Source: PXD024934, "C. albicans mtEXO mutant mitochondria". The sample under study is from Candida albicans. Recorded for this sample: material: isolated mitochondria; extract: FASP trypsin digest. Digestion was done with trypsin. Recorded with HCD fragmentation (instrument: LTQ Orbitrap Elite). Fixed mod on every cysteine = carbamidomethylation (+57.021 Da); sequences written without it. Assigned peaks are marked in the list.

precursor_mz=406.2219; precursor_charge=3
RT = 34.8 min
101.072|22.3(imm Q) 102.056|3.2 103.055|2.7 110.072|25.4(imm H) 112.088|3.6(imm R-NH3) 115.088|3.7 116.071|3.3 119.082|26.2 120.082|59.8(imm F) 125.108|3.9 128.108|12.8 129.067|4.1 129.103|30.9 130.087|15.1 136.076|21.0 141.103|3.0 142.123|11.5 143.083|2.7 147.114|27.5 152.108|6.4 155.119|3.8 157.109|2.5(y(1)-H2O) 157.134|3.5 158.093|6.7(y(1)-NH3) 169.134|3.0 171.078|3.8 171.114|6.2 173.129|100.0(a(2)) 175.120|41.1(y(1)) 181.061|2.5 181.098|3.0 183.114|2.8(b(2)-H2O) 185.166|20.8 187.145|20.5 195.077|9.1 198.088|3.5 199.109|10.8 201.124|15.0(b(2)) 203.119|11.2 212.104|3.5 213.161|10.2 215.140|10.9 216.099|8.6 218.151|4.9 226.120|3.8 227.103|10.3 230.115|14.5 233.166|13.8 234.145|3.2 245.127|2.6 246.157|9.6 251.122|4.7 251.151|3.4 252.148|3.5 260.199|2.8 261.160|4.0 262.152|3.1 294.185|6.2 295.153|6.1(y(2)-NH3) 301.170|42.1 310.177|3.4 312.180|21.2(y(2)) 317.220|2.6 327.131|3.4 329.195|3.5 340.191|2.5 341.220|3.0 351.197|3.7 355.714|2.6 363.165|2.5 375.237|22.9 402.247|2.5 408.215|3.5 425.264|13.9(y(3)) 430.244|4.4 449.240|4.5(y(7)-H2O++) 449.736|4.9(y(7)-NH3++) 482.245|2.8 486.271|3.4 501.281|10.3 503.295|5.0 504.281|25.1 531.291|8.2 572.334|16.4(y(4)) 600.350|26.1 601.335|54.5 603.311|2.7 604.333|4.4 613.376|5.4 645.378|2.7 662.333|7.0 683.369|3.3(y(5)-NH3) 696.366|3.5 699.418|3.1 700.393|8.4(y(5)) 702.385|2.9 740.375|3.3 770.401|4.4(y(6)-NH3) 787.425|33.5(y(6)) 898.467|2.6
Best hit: TVTQSQFIHR
Reliability: 0.99
Modifications: none; Elemental formula: C53H85N17O16; Monoisotopic mass: 1215.6360 Da; Error: +6.4 ppm; Bonds covered: 7 of 9; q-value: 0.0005; Protein's organism: Candida albicans; Residues the ladder does not order: T1-V2, T3-Q4